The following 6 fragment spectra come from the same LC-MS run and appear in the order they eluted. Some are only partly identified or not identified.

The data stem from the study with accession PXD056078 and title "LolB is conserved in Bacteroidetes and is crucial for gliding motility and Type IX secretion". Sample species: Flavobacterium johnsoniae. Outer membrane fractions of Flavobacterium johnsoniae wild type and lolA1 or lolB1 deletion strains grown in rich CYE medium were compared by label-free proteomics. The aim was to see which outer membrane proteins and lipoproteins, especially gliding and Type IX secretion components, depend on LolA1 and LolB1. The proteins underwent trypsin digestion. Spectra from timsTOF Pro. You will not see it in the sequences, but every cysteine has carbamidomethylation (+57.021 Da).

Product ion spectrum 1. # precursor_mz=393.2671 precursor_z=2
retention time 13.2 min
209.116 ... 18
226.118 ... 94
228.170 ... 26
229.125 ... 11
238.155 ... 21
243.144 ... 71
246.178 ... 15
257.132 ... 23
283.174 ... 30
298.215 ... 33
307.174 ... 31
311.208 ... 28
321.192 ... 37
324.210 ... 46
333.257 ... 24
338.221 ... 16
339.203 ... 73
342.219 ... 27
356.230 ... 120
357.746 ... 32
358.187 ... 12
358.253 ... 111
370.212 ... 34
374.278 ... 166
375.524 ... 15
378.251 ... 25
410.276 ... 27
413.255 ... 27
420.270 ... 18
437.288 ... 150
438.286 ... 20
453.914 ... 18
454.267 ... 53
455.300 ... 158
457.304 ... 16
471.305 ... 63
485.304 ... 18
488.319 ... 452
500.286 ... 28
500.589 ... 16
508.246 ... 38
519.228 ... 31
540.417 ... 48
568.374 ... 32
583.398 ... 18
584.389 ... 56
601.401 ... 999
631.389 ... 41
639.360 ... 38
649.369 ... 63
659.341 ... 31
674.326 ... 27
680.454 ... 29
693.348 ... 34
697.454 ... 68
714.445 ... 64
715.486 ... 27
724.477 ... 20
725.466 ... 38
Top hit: AILNKVK
How sure: 75%
Other candidates: something unlisted (prob. 25%)
What each peak is: 228.17 = y2-H2O; 243.14 = int(NK); 246.18 = y2; 298.22 = b3; 311.21 = b6-H2O++; 356.23 = int(LNK); 357.75 = y6++; 374.28 = y3; 455.30 = int(LNKV); 488.32 = y4; 601.40 = y5; 697.45 = y6-NH3

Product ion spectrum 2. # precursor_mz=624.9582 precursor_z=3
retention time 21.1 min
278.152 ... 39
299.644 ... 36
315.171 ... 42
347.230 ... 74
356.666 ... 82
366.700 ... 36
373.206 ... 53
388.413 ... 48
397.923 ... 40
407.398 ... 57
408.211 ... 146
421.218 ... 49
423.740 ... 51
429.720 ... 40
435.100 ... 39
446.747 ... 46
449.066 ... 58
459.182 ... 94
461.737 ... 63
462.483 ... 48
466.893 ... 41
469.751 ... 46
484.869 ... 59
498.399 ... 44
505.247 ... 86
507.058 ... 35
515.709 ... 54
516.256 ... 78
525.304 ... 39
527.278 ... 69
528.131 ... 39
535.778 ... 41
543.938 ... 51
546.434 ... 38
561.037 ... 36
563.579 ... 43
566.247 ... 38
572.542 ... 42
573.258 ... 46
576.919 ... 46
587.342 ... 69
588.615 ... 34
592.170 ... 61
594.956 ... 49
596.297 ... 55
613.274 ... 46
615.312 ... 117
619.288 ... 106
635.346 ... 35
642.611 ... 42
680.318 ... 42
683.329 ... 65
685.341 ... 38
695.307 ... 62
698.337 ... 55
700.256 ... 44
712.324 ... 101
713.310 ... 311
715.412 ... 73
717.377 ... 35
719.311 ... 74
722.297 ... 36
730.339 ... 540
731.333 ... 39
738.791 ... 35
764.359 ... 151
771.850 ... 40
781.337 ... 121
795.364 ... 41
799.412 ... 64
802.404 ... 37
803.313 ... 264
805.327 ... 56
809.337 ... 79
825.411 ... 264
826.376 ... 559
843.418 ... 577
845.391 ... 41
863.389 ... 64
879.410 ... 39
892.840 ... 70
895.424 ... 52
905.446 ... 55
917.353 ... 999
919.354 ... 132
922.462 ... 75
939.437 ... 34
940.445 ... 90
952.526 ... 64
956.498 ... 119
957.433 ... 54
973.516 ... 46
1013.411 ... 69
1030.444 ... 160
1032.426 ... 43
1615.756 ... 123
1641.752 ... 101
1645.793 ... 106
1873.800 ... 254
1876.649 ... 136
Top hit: no peptide assigned

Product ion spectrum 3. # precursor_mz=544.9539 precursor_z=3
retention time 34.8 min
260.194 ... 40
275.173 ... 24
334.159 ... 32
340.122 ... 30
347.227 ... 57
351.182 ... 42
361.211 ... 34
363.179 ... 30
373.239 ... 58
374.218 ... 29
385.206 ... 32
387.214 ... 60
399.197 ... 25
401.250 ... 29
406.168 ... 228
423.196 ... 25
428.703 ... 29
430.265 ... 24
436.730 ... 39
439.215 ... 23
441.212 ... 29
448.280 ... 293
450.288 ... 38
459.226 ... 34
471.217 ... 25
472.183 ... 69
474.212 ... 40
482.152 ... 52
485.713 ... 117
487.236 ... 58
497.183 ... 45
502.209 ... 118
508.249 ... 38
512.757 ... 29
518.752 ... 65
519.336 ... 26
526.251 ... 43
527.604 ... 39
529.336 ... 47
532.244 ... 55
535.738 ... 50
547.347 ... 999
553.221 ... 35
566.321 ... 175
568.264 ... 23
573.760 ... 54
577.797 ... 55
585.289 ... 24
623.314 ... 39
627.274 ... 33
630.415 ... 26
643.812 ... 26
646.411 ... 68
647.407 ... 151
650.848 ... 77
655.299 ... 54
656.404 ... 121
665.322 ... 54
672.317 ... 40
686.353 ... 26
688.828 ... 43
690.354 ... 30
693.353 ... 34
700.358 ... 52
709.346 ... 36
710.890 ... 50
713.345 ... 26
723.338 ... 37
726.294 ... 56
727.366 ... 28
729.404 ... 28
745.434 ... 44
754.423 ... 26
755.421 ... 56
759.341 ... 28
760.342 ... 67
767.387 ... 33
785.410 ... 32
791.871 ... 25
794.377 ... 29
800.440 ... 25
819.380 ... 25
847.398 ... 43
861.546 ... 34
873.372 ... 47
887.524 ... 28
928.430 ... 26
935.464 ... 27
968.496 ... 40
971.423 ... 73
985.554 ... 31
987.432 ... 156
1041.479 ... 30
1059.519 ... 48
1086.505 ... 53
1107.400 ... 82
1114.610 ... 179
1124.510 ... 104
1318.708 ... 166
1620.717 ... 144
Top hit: no peptide assigned

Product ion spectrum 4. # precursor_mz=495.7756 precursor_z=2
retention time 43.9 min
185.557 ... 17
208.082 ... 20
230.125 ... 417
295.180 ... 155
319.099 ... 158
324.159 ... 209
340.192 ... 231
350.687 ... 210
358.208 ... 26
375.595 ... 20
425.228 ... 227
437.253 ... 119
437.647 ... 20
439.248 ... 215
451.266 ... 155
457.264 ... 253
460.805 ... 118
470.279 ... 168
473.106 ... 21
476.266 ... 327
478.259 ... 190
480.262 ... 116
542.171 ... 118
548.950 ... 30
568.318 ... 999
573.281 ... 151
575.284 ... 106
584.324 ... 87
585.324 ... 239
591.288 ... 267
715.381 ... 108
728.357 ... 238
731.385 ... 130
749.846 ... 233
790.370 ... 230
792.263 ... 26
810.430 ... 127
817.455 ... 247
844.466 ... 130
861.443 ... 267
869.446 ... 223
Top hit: unidentified

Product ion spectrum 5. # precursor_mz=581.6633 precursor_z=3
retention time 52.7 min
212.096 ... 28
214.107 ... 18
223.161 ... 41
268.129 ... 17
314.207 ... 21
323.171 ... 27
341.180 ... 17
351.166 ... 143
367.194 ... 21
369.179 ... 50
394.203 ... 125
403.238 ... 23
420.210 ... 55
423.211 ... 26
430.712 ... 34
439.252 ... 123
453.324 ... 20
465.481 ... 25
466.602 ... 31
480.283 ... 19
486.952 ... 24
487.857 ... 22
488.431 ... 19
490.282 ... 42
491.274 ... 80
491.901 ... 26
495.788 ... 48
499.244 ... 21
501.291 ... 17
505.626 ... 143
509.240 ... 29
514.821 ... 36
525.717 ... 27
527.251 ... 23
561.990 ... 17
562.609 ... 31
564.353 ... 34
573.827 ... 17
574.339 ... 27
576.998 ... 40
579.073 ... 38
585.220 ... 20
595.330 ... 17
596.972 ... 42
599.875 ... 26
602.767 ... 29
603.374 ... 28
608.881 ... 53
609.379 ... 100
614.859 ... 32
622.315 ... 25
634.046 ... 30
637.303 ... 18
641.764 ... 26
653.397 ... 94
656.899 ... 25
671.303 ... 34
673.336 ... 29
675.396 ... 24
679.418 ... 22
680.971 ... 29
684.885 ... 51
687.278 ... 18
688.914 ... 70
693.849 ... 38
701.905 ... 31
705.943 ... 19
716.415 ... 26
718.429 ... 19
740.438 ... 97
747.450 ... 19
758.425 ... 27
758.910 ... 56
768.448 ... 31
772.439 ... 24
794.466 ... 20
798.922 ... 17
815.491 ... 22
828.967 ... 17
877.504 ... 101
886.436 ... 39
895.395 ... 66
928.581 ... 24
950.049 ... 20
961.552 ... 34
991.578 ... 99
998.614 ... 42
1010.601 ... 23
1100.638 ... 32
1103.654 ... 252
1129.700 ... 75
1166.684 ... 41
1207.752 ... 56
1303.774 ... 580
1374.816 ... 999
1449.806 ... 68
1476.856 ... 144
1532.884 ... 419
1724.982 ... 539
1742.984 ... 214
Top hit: no reliable match

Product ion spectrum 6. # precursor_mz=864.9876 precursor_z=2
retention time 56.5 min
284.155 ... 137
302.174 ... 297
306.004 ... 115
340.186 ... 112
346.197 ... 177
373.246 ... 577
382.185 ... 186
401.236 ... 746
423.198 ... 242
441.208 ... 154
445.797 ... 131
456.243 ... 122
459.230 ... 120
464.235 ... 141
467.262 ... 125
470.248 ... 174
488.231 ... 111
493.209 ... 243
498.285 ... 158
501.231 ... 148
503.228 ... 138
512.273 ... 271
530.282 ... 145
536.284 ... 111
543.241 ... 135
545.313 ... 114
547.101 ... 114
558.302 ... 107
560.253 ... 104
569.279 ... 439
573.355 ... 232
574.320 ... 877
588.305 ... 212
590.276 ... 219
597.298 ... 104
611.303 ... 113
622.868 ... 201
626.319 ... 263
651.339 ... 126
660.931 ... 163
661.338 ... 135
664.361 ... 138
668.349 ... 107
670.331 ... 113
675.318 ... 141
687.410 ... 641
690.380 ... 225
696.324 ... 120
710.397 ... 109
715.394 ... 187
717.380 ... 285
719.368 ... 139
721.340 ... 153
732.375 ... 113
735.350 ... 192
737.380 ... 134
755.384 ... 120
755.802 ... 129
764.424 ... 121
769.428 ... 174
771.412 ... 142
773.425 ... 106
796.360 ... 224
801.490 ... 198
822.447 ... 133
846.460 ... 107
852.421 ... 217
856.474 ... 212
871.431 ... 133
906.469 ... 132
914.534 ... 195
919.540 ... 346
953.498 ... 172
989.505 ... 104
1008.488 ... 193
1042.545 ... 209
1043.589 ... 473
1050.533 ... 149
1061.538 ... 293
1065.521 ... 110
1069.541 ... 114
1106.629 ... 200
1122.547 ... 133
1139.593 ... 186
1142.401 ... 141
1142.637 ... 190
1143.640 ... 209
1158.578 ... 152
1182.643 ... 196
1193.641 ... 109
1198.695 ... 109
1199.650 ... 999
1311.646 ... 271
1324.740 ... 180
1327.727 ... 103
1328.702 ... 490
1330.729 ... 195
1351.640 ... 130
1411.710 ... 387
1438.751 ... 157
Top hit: unknown